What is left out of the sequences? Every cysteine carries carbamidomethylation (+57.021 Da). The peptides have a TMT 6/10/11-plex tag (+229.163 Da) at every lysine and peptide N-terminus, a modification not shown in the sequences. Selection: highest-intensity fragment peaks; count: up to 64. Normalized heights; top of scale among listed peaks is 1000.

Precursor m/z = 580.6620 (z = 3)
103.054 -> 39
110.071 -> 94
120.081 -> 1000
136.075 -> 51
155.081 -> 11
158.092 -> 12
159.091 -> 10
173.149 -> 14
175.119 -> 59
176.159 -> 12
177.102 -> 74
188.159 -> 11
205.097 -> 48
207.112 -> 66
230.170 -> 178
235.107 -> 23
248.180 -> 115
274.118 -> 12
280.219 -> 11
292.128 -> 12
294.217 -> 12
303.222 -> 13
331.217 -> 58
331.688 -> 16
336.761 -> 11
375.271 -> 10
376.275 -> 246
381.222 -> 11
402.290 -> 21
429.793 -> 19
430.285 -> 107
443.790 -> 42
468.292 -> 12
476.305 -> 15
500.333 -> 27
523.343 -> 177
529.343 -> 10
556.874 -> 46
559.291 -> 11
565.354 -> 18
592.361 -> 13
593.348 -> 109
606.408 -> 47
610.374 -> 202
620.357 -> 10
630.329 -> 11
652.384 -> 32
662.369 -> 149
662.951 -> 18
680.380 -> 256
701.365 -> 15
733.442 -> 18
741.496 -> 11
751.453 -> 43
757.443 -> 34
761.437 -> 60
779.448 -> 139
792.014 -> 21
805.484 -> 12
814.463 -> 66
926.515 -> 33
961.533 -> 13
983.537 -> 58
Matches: {"TVYSVFGFSFK": "firm, 99%"}
Modified residues: only the fixed ones; Formula: C80[13C]8H128N14[15N]2O20; Precursor mass error: -3.3 ppm; Cleavages seen: 10 of 10; Organism: Mus musculus; Measured neutral mass: 1738.964 Da; Residues whose order the peaks leave open: none
Identified fragments:
* 120.081 = imm. F
* 680.380 = b4
* 376.275 = y1
* 610.374 = y3
* 230.170 = intact tag
* 523.343 = y2
* 662.369 = b4-H2O
* 779.448 = b5
* 593.348 = b3
* 430.285 = b2
* 177.102 = int. FG-CO
* 207.112 = int. FS-CO
* 814.463 = y5
* 761.437 = b5-H2O
* 331.217 = b1
* 983.537 = b7
* 136.075 = imm. Y
* 205.097 = int. FG
* 751.453 = a5
* 757.443 = y4
* 926.515 = b6
* 652.384 = a4
* 235.107 = int. FS
* 402.290 = a2
* 565.354 = a3
* 961.533 = y6
* 303.222 = a1
* 592.361 = y3-H2O
* 292.128 = int. GFS
* 274.118 = int. GFS-H2O

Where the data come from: Sample organism: Mus musculus. Sample details: material: primary lung fibroblasts; tmt channels: control, hypoosmotic, hyperosmotic, low temperature, high temperature (duplicates) mixed in one run. Protease: trypsin. Note that the data were acquired on Q Exactive with HCD fragmentation.